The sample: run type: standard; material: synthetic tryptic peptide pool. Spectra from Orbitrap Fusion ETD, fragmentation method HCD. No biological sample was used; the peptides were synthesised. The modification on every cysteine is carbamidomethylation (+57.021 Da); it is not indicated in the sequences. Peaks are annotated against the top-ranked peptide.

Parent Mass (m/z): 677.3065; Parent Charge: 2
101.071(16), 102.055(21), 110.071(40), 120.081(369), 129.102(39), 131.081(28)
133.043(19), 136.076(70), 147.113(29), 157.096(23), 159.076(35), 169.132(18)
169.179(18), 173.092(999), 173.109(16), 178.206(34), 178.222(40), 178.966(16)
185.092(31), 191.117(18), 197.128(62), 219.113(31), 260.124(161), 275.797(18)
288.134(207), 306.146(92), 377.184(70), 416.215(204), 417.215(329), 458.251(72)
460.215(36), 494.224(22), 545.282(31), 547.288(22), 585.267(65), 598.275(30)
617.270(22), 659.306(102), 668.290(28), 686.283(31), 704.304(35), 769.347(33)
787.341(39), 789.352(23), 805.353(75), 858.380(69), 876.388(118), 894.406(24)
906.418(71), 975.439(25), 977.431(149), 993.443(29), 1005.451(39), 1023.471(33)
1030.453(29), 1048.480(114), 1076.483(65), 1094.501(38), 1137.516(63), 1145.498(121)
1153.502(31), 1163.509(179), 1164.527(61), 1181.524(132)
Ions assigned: y2 at 173.092, y3 at 260.124, y6 at 585.267, y8 at 876.388, y9 at 977.431, y10 at 1048.480, y11^2 at 598.275, b2 at 159.076, b3 at 306.146, b4 at 377.184, b7 at 769.347, b8 at 906.418, b9 at 993.443, b10 at 1094.501, b11 at 1181.524, y8-H2O at 858.380, y10-H2O at 1030.453, b3-H2O at 288.134, b5-H2O at 460.215, b9-H2O at 975.439, b10-H2O at 1076.483, b11-H2O at 1163.509, b11-NH3 at 1164.527, a2 at 131.081, prec-H2O^2 at 668.290, internal SP-CO at 157.096, internal SP at 185.092, internal FA-CO at 191.117, internal FA at 219.113, Imm-Q at 101.071, Imm-H at 110.071, Imm-F at 120.081, Imm-Y at 136.076
Proposed sequence: ASFATYQHSTSPG [confident]
Mods: none; Chemical formula: C59H84N16O21; Precursor error: -0.9 ppm; Intensity explained: 68%; Backbone bonds with an ion: 9 of 12